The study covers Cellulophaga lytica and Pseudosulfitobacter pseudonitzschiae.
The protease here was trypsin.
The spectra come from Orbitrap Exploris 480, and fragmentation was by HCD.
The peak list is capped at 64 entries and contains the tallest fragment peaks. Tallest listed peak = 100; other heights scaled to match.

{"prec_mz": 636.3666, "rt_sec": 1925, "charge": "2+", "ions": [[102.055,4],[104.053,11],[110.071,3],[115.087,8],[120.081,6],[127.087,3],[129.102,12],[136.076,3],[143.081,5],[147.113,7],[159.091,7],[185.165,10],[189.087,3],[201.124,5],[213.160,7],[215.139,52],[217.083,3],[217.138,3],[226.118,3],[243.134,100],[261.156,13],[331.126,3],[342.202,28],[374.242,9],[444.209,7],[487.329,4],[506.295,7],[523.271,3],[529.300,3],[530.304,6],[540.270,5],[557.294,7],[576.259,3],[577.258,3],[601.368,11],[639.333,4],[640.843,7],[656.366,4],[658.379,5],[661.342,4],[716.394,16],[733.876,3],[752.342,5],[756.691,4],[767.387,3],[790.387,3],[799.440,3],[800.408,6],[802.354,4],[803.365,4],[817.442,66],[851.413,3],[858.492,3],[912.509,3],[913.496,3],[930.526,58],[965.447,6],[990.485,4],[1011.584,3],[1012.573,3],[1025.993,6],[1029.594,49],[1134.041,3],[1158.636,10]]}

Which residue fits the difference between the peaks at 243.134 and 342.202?
Between the peaks lies a gap of 99.068, matching valine (V), for which the residue mass is 99.068.

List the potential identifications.
LEVLTDNLLNK (confident, 99%)

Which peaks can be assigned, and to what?
  147.113 y1+
  261.156 y2+
  374.242 y3+
  487.329 y4+
  601.368 y5+
  716.394 y6+
  817.442 y7+
  930.526 y8+
  1029.594 y9+
  1158.636 y10+
  243.134 b2+
  342.202 b3+
  129.102 y1-H2O+
  800.408 y7-NH3+
  912.509 y8-H2O+
  913.496 y8-NH3+
  1012.573 y9-NH3+
  506.295 y9-H2O++
  767.387 b7-H2O+
  215.139 a2+
  185.165 internal VL-CO
  189.087 internal TD-CO
  213.160 internal VL
  217.083 internal TD
  331.126 internal TDN
  444.209 internal LTDN
  102.055 imm. E
Further peaks fit a co-eluting peptide: HFQYPEIAQEMGIQGR (3+), giving y5+ 530.304, b4+ 576.259, y6+ 661.342, y7+ 790.387, b6+ 802.354